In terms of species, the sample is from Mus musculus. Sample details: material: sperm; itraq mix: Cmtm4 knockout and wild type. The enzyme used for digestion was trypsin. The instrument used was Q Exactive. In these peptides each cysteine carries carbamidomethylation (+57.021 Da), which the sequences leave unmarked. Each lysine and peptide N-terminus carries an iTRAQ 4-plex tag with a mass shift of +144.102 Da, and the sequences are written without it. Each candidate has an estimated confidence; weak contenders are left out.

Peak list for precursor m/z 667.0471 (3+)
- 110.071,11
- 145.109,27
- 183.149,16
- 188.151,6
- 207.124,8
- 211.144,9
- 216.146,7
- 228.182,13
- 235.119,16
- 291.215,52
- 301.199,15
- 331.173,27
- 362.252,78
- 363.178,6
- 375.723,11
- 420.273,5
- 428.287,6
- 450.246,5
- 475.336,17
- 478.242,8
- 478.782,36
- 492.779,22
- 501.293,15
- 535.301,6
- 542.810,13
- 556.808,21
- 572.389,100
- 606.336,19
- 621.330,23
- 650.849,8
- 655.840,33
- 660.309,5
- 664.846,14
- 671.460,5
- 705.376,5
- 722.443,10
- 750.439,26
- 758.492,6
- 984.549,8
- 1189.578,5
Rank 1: ADFKPHQESVPIAK (99%)
Mods: only the fixed ones
Mass error: -3.5 ppm
Backbone bonds with an ion: 12 of 13
Source protein: Sodium/potassium-transporting ATPase subunit alpha-4 (Atp1a4, Q9WV27)
Precursor neutral mass: 1998.119 Da
Residues whose order the peaks leave open: P5-H6
Explained peaks:
ion	m/z
y4	572.39
y2	362.25
y1	291.22
b9-H2O++	655.84
b2	331.17
intact tag	145.11
b4	750.44
b8++	621.33
b6++	492.78
b7++	556.81
y3	475.34
int. PH	235.12
int. PI-CO	183.15
b9++	664.85
b4++	375.72
immonium H	110.07
a4	722.44
int. PI	211.14
b3	478.24
int. PH-CO	207.12
b6	984.55
b1	216.15
int. PHQ	363.18
y6	758.49
int. DFK	535.30
a1	188.15
b10-H2O++	705.38
y5	671.46
a3	450.25
int. FK	420.27